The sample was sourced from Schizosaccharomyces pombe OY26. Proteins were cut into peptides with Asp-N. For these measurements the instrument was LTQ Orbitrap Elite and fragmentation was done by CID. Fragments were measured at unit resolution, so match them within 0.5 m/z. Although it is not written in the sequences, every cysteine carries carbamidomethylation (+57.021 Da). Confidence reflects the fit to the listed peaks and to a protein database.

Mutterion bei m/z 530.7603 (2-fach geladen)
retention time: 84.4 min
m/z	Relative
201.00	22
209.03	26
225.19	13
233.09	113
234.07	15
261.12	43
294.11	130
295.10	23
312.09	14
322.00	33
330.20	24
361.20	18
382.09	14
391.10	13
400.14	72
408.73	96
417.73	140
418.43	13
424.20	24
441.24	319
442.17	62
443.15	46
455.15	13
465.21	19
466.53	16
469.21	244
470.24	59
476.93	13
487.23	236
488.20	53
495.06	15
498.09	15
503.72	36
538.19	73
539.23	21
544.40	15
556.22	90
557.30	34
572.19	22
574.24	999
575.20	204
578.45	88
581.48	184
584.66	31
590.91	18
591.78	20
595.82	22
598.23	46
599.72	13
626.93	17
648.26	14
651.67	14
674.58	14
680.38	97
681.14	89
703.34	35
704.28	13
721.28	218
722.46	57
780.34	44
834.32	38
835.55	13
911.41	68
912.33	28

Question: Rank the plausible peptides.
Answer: EPLFSSHML (confident)

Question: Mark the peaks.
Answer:
y5+: 574.24
b4-H2O+ or y4-H2O+: 469.21
y4+ or b4+: 487.23
y6+: 721.28
y5+ isotope: 575.20
y7++: 417.73
y7-H2O++: 408.73
b5-H2O+ or y5-H2O+: 556.22
y3+: 400.14
b8-H2O+: 911.41
y6+ isotope: 722.46
b7-H2O+: 780.34
y7+: 834.32
y6-H2O+: 703.34
b8-H2O+ isotope: 912.33
b2-H2O+: 209.03
y6-H2O+ isotope: 704.28